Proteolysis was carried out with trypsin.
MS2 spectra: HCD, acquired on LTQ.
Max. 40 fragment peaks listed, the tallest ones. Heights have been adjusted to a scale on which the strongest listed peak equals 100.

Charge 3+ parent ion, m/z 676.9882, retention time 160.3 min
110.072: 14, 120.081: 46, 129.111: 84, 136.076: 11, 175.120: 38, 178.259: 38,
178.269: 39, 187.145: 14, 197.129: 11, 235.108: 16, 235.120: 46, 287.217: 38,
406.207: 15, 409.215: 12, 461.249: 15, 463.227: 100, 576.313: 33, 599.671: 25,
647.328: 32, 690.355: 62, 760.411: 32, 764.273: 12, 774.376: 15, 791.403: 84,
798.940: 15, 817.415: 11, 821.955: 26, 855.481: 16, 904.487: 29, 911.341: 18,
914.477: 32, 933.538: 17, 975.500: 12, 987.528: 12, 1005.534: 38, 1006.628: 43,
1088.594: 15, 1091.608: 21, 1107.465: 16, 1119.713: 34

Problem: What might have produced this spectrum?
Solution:
- VNGSC(cam)DMFLTLTNLGSGSR (secure)

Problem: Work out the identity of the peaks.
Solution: 175.120 = y1; 406.207 = y4; 463.227 = y5; 576.313 = y6; 690.355 = y7; 791.403 = y8; 904.487 = y9; 1005.534 = y10; 764.273 = b7; 911.341 = b8; 774.376 = y8-NH3; 987.528 = y10-H2O; 1107.465 = b10-H2O; 120.081 = imm. F

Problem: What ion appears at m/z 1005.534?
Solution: The annotation at m/z 1005.534 is y10, which stands for the last 10 residues (TLTNLGSGSR), charge 1+.